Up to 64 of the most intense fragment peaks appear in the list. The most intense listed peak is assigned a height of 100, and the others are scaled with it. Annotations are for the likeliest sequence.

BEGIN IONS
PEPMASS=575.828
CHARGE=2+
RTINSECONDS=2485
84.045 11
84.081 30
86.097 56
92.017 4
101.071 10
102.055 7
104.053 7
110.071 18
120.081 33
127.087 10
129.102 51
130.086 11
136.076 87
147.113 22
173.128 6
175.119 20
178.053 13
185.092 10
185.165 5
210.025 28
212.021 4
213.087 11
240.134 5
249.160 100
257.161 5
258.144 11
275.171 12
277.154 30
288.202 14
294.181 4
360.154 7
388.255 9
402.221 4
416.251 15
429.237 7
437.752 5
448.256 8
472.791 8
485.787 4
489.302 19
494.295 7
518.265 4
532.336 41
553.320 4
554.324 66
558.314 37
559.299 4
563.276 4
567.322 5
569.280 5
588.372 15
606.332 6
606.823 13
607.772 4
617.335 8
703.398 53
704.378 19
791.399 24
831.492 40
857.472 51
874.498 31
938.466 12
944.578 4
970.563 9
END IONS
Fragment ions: y1 +K at 147.113; y2 +Q at 275.171; y3 +L at 388.255; y4 +T at 489.302; y5 +V at 588.372; y6 +D at 703.398; y7 +K[+43.0058] at 874.498; y7^2+ at 437.752; y8^2+ +L at 494.295; b2 +YL at 277.154; b3 +K[+43.0058] at 448.256; y1-H2O at 129.102; y1-NH3 at 130.086; y2-H2O at 257.161; y2-NH3 at 258.144; y7-NH3 at 857.472; y7-NH3^2+ at 429.237; y8-NH3 at 970.563; y8-NH3^2+ at 485.787; a2 at 249.160; Q-NH3 immonium at 84.045; K-NH3 immonium at 84.081; L/I immonium at 86.097; Q immonium at 101.071; Y immonium at 136.076
Best match: YLK[+43.0058]DVTLQK
Match confidence: 90%
Elemental formula: C52H87N13O16
Theoretical neutral mass: 1149.6394 Da
Explained intensity: 55%
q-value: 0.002
From protein: Large ribosomal subunit protein uL22 (RPL17, P18621)
Protein's organism: Homo sapiens

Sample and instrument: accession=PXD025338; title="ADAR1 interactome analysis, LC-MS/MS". In terms of species, the sample is from Homo sapiens. Transduced HEK-293T cells lysed in 1% NP-40; anti-FLAG or anti-MYC immunoprecipitation, urea wash and 8 M urea elution; LC-MS/MS on Q Exactive, searched as human isoforms database. Experimental condition: strain: HEK-293T; material: cells. The peptides come from proteins digested with trypsin. Acquisition: HCD on Q Exactive.